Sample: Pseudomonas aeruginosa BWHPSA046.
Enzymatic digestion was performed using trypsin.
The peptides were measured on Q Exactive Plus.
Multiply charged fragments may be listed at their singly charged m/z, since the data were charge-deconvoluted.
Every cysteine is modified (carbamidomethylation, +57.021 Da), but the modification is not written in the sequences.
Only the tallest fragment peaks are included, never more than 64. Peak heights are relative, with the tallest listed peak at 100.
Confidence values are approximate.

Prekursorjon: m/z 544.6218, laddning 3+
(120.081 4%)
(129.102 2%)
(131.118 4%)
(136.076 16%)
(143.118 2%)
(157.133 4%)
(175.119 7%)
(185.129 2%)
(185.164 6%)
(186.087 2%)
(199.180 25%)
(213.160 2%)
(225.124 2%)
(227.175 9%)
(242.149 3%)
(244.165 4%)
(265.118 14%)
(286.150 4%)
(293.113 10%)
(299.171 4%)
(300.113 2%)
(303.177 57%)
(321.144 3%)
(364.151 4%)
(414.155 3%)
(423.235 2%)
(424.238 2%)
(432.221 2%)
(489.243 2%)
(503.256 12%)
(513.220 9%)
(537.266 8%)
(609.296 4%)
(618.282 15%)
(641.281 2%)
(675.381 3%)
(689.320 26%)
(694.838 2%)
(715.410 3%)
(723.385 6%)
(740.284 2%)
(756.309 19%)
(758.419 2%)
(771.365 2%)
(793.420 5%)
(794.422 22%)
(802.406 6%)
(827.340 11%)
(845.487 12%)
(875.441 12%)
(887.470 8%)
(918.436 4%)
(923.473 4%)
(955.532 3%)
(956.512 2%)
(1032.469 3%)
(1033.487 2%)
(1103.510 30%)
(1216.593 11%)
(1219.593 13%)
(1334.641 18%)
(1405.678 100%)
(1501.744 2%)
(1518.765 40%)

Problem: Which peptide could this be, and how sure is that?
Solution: ILANFADRLEADQR, probability 99%

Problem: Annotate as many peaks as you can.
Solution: 175.12 = y1, 303.18 = y2, 489.24 = y4, 618.28 = y5, 887.47 = y7, 537.27 = y9++, 1334.64 = y11, 1405.68 = y12, 1518.77 = y13, 227.18 = b2, 286.15 = y2-NH3, 1501.74 = y13-NH3, 199.18 = a2, 157.13 = internal-LA-CO, 185.13 = internal-LA, 186.09 = internal-AN, 299.17 = internal-LAN, 120.08 = imm(F)

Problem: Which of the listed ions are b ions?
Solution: b2.